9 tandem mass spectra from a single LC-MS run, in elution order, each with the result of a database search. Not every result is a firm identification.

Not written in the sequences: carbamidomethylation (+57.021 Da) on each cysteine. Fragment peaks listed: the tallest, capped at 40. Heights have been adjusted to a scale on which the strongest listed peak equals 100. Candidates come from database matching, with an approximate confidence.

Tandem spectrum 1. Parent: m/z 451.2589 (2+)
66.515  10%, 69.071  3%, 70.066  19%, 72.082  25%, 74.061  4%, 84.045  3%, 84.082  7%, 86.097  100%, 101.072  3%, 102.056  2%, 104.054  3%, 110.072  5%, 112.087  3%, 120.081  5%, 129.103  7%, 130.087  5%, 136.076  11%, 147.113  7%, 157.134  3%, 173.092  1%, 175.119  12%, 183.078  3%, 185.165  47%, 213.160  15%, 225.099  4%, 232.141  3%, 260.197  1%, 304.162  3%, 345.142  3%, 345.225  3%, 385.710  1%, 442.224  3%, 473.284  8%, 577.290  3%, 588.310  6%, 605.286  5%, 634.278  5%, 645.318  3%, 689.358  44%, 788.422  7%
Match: IVTDQIGR (0.99)
Calculated mass: 900.5029 Da
Precursor mass error: +0.4 ppm
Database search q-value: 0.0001
Taxon: Paracoccus denitrificans
Residues the ladder does not order: none
Fragment matches:
72.082 → V immonium
74.061 → T immonium
84.045 → Q-NH3 immonium
86.097 → L/I immonium
101.072 → Q immonium
112.087 → R-NH3 immonium
175.119 → y1
185.165 → a2
213.160 → b2
232.141 → y2
345.142 → int(TDQ)
345.225 → y3
385.710 → y7-H2O++
473.284 → y4
588.310 → y5
689.358 → y6
788.422 → y7

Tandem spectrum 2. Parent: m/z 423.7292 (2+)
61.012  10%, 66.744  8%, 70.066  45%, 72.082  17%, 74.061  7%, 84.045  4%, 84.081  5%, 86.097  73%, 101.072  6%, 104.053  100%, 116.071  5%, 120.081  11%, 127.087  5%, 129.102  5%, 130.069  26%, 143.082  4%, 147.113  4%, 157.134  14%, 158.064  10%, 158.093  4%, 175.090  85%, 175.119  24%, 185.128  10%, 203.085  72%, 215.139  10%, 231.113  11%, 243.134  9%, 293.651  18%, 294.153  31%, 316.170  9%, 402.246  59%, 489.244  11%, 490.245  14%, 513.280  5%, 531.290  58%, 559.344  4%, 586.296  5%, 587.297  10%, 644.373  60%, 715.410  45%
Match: MALEGGIR (0.99)
Calculated mass: 845.4429 Da
Precursor mass error: +1.1 ppm
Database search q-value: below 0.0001
Taxon: Paracoccus denitrificans
Residues the ladder does not order: G5-I7
Fragment matches:
84.045 → E-H2O immonium
86.097 → L/I immonium
104.053 → M immonium
157.134 → int(AL-CO)
158.093 → y1-NH3
175.090 → a2
175.119 → y1
185.128 → int(AL)
203.085 → b2
215.139 → int(LE-CO)
243.134 → int(LE)
316.170 → b3
402.246 → y4
513.280 → y5-H2O
531.290 → y5
644.373 → y6
715.410 → y7

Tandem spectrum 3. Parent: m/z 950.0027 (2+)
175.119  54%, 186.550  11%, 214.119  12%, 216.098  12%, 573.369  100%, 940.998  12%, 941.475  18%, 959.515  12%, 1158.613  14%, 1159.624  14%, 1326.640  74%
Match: AAALREEAQAEADALTIR (0.90)
Calculated mass: 1897.9858 Da
Precursor mass error: +2.7 ppm
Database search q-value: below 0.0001
Taxon: Paracoccus denitrificans
Residues the ladder does not order: L4-E7, A8-Q9, A10-D13, A14-I17
Fragment matches:
175.119 → y1
214.119 → b3
573.369 → y5
940.998 → p-H2O++
959.515 → y9
1158.613 → y11
1159.624 → y11 isotope
1326.640 → b13

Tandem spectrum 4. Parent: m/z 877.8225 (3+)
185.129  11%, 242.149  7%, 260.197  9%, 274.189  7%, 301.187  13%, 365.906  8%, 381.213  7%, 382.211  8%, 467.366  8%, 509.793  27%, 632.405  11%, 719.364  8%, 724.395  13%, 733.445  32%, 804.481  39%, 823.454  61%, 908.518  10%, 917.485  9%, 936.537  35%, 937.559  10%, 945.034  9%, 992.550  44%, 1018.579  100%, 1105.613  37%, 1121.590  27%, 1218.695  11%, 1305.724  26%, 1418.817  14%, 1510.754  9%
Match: AVIDSGSLTGAAGLLSLSPPAIHSQLR (0.60)
Fragment matches:
242.149 → int(QL)
381.213 → b4-H2O
509.793 → y9++
945.034 → y19++
1018.579 → y9
1105.613 → y10
1218.695 → y11
1305.724 → y12
1418.817 → y13
Another precursor seems to contribute: ALPPSVETLVITSNSEGMATSSVVLK (3+, m/z 877.47): b2 185.129, y2 260.197, y7 733.445, y8 804.481, y10 992.550, y11 1121.590

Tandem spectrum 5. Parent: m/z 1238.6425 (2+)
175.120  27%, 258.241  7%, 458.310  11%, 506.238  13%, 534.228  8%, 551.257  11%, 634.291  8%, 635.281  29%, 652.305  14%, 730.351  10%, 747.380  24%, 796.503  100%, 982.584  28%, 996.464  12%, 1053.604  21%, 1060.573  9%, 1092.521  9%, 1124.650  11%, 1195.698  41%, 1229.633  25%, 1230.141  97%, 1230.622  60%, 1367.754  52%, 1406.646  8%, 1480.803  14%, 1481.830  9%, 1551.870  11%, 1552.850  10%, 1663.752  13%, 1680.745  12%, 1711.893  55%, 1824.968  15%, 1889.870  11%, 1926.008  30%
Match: QVEGHTICALGDAAAWPIQGLIR (0.99)
Calculated mass: 2475.2693 Da
Precursor mass error: +0.5 ppm
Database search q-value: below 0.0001
Residues the ladder does not order: Q1-E3, G4-H5, G11-D12, P17-Q19, G20-I22
Fragment matches:
175.120 → y1
458.310 → y4
534.228 → b5-NH3
551.257 → b5
634.291 → b6-H2O
635.281 → b6-NH3
652.305 → b6
747.380 → b7-H2O
796.503 → y7
982.584 → y8
996.464 → b9
1053.604 → y9
1060.573 → y20++
1092.521 → b10-NH3
1124.650 → y10
1195.698 → y11
1229.633 → p-H2O++
1230.141 → p-NH3++
1367.754 → y13
1406.646 → b14-NH3
1480.803 → y14
1551.870 → y15
1663.752 → b16-NH3
1711.893 → y16
1824.968 → y17
1926.008 → y18

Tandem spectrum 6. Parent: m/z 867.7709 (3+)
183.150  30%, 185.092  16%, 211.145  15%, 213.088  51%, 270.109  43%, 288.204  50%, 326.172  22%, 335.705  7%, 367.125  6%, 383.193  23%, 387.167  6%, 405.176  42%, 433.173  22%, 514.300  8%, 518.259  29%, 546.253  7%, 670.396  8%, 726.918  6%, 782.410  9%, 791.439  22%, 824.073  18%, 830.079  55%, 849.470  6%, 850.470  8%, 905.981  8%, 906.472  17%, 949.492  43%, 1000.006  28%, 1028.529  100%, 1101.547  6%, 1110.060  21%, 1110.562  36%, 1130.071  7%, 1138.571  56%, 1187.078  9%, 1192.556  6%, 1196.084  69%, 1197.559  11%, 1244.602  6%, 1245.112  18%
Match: LPDGYGTSNDELLQWIERPELR (0.99)
Calculated mass: 2600.2871 Da
Precursor mass error: +1.5 ppm
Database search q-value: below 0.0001
Taxon: Paracoccus denitrificans
Residues the ladder does not order: G6-T7, N9-D10, L12-E17, P19-E20, L21-R22
Fragment matches:
183.150 → a2
185.092 → int(PD-CO)
211.145 → b2
213.088 → int(PD)
270.109 → int(PDG)
288.204 → y2
326.172 → b3
335.705 → y5++
383.193 → b4
433.173 → int(PDGY)
514.300 → y4
518.259 → a5
546.253 → b5
670.396 → y5
726.918 → y11++
782.410 → y6-NH3
791.439 → y12++
830.079 → y21+++
905.981 → y14++
949.492 → y15++
1028.529 → y17++
1101.547 → y18-NH3++
1110.060 → y18++
1110.562 → y18++ isotope
1138.571 → y19++
1187.078 → y20-H2O++
1196.084 → y20++
1244.602 → y21++
1245.112 → y21++ isotope

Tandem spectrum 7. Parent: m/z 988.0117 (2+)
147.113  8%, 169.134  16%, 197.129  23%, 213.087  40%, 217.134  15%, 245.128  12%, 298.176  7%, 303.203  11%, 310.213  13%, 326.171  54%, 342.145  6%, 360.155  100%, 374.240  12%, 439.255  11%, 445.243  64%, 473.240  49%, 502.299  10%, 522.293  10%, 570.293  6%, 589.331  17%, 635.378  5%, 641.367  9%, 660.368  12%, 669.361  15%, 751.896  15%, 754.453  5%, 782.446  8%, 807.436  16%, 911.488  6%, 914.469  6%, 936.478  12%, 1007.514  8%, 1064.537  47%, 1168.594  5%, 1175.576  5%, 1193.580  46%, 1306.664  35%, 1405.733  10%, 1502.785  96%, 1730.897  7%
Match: FPDLPVIEGAEFASGAAGVK (0.99)
Calculated mass: 1974.0098 Da
Precursor mass error: -0.5 ppm
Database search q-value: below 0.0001
Taxon: Paracoccus denitrificans
Residues the ladder does not order: F1-P2, G15-A16, G18-V19
Fragment matches:
147.113 → y1
169.134 → int(PV-CO)
197.129 → int(PV)
213.087 → int(PD)
217.134 → a2
245.128 → b2
303.203 → y3
310.213 → int(LPV)
326.171 → int(PDL)
342.145 → b3-H2O
360.155 → b3
374.240 → y4
439.255 → int(PVIE)
445.243 → a4
473.240 → b4
502.299 → y6
522.293 → int(PDLPV)
570.293 → b5
589.331 → y7
635.378 → int(PDLPVI)
641.367 → a6
660.368 → y8
669.361 → b6
751.896 → y16++
754.453 → a7
782.446 → b7
807.436 → y9
911.488 → b8
936.478 → y10
1007.514 → y11
1064.537 → y12
1168.594 → b11
1175.576 → y13-H2O
1193.580 → y13
1306.664 → y14
1405.733 → y15
1502.785 → y16
1730.897 → y18

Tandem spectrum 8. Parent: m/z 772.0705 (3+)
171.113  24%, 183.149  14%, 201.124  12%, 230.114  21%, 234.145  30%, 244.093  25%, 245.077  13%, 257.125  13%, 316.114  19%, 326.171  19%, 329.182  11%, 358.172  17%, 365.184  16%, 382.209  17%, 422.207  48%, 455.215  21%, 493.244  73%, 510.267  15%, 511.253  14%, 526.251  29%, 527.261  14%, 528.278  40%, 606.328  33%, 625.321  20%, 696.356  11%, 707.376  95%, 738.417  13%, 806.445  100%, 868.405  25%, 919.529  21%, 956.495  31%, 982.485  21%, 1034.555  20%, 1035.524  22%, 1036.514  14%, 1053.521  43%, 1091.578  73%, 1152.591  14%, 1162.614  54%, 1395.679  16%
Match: GLTQQPIDEAVAGDIVTIAGMSK (0.99)
Calculated mass: 2313.1886 Da
Precursor mass error: +0.5 ppm
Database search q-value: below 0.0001
Taxon: Paracoccus denitrificans
Residues the ladder does not order: G1-L2, T3-Q5, P6-I7, D8-E9, S22-K23
Fragment matches:
171.113 → b2
201.124 → int(VT)
230.114 → int(TQ)
234.145 → y2
244.093 → int(AGD)
245.077 → int(DE)
257.125 → int(QQ)
316.114 → int(DEA)
326.171 → int(PID)
358.172 → int(TQQ)
365.184 → y3
382.209 → b4-H2O
422.207 → y4
455.215 → int(PIDE)
493.244 → y5
510.267 → b5-H2O
511.253 → b5-NH3
526.251 → int(PIDEA)
528.278 → b5
606.328 → y6
625.321 → int(PIDEAV)
707.376 → y7
738.417 → b7
806.445 → y8
919.529 → y9
982.485 → b9
1034.555 → y10
1053.521 → b10
1091.578 → y11
1152.591 → b11
1162.614 → y12
1395.679 → b14

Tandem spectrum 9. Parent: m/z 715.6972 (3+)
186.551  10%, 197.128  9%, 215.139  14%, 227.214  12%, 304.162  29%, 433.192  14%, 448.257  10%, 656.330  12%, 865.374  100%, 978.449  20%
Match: EIEAAAAIADLVLPSFDDER (0.60)
Fragment matches:
215.139 → a2
304.162 → y2
433.192 → y7++
656.330 → b7
865.374 → y7
978.449 → y8

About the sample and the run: The sample material stems from Paracoccus denitrificans PD1222. Recorded for this sample: strain: PD1222; material: cells; time: mid-exponential phase; extract: SDS lysate, tryptic peptides (SP3). Protease used: trypsin. The instrument in this experiment was Q Exactive.